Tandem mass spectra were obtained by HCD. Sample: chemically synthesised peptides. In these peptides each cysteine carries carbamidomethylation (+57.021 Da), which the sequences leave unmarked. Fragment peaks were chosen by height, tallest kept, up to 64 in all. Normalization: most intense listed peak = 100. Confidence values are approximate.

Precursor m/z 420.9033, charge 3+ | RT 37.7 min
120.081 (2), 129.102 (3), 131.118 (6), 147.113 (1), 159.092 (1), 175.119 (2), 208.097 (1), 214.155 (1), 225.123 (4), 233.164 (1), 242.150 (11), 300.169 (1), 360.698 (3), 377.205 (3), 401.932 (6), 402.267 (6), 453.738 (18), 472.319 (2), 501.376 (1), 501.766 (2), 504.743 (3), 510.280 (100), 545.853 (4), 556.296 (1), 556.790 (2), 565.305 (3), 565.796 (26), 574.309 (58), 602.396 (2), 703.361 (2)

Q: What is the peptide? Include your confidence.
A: IQLWFQNRR (99%)

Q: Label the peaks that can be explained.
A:
120.081	immonium F
159.092	immonium W
175.119	y(1)
214.155	a(2)
225.123	b(2)-NH3
242.150	b(2)
300.169	internal LW
360.698	y(5)²⁺
453.738	y(6)²⁺
501.766	y(7)-NH3²⁺
510.280	y(7)²⁺
556.296	y(4)-NH3
565.796	y(8)-NH3²⁺
574.309	y(8)²⁺
703.361	y(5)-NH3

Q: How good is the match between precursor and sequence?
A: The calculated m/z is 420.9035, so the error is -0.5 ppm.

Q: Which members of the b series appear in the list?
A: b2.

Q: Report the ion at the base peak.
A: The peak at m/z 510.280 belongs to y(7)²⁺, i.e. the last 7 residues (LWFQNRR), charge 2+.